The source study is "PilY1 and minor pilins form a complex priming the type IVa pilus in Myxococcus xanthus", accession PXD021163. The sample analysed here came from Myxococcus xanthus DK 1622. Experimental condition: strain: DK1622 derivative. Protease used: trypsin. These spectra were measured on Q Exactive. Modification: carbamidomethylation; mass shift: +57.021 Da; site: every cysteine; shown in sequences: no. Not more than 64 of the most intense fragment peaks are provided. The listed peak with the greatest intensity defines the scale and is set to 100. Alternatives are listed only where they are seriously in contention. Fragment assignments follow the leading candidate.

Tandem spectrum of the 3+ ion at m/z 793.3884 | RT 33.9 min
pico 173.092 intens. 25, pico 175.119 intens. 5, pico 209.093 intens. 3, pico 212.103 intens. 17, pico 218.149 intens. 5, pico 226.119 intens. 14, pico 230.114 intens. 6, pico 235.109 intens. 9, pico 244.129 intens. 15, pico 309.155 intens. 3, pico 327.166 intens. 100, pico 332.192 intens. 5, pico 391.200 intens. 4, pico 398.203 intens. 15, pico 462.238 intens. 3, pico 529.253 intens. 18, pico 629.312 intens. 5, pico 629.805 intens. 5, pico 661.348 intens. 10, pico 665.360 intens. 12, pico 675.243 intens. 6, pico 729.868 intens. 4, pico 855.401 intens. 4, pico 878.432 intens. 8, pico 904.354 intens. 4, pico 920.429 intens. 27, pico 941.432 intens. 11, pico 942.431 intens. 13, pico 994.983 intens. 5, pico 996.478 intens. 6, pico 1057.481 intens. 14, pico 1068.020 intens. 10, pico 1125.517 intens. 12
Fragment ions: {"y2": 218.149, "y3": 332.192, "y6": 661.348, "y9": 920.429, "y10": 1057.481, "y10^2+": 529.253, "y12^2+": 629.312, "y20^2+": 1068.020, "y21^2+": 1125.517, "b2": 244.129, "b3": 391.200, "b4": 462.238, "b8": 878.432, "b13^2+": 729.868, "b2-H2O": 226.119}
Best candidate: KDFATSIDKN[Deamidated]TVHGSDSLENAK - 95%
Calculated mass: 2377.1397 Da
Bond coverage: 11 of 21
Protein match: Nucleoside diphosphate kinase (ndk, Q1D6I7)
Residues: 105-126
Species: Myxococcus xanthus
Measured neutral mass: 2377.143 Da
Order not shown by the fragments: T5-D8, K9-N10, T11-V12, G14-D16, S17-E19, A21-K22